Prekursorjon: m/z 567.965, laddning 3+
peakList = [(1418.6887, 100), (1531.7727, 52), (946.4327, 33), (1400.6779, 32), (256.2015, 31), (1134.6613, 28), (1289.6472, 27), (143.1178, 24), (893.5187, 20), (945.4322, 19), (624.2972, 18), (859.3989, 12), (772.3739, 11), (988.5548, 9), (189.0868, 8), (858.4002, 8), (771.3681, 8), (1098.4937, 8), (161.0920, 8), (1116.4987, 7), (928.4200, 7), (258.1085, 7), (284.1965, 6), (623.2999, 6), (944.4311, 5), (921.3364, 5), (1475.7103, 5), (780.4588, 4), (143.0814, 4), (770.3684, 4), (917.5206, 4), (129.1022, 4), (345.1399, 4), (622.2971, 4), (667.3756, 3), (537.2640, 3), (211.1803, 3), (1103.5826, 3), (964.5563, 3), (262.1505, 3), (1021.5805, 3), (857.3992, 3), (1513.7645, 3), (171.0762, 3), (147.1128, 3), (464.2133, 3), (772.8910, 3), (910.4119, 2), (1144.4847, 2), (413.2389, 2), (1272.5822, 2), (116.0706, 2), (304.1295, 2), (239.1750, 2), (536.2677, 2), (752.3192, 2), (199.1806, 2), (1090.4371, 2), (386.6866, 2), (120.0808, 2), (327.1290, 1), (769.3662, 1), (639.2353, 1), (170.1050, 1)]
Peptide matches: {"[Carbamidomethyl]-LLEGEDAHLTQYKK": "80%"}
Observed mass: 1700.873 Da
Fragment assignments:
ion	m/z
y1-H2O	129.1022
a1	143.1178
y1	147.1128
a2	256.2015
b2	284.1965
b3	413.2389
b11-NH3++	624.2972
y5	667.3756
y6	780.4588
y7	917.5206
y8	988.5548
y9	1103.5826
y11	1289.6472
y12-H2O	1400.6779
y12	1418.6887
y13-H2O	1513.7645
y13	1531.7727

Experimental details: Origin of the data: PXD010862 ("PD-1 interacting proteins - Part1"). The sample originates from Mus musculus. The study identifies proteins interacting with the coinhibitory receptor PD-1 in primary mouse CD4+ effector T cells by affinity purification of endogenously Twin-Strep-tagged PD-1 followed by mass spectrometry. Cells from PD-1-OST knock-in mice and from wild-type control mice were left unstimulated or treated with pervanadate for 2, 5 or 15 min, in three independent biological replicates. Conditions of this sample: material: CD4+ effector T cells; extract: Strep-Tactin affinity purification of PD-1 complexes. The enzyme used for digestion was trypsin. Mass spectrometer used: Orbitrap Fusion Lumos. Fragment peaks have been charge-reduced to 1+ wherever their charge could be determined.